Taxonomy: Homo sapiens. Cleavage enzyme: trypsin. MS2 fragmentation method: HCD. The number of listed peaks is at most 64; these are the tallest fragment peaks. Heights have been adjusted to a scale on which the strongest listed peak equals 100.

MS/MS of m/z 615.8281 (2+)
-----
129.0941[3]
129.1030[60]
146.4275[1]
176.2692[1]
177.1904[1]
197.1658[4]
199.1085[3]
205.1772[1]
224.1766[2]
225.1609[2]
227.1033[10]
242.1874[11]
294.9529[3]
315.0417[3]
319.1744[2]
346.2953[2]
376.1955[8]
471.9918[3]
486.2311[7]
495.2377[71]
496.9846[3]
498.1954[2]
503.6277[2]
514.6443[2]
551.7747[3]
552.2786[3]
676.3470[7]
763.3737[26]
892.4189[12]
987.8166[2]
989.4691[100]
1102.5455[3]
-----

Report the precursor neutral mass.
1229.642 Da [(m/z − 1.00728) × 2].

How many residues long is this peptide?
The peptide is 12 residues long.

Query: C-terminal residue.
Arginine (R)

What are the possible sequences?
KIPESSNVGGSR - firm, 99%

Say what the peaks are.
[(199.1085, "int PE-CO"), (224.1766, "b2-H2O"), (225.1609, "b2-NH3"), (227.1033, "int PE"), (242.1874, "b2"), (319.1744, "y3"), (376.1955, "y4"), (486.2311, "y10-H2O²⁺"), (495.2377, "y10²⁺"), (551.7747, "y11²⁺"), (552.2786, "y11²⁺ isotope"), (676.3470, "y7"), (763.3737, "y8"), (892.4189, "y9"), (989.4691, "y10"), (1102.5455, "y11")]

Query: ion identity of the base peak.
m/z 989.4691 represents y10, namely the last 10 residues (PESSNVGGSR), charge 1+.

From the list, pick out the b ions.
b2.

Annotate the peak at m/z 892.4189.
m/z 892.4189: y9, the last 9 residues (ESSNVGGSR), charge 1+.

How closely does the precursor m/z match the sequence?
m/z (calc) = 615.8255; error = +4.2 ppm.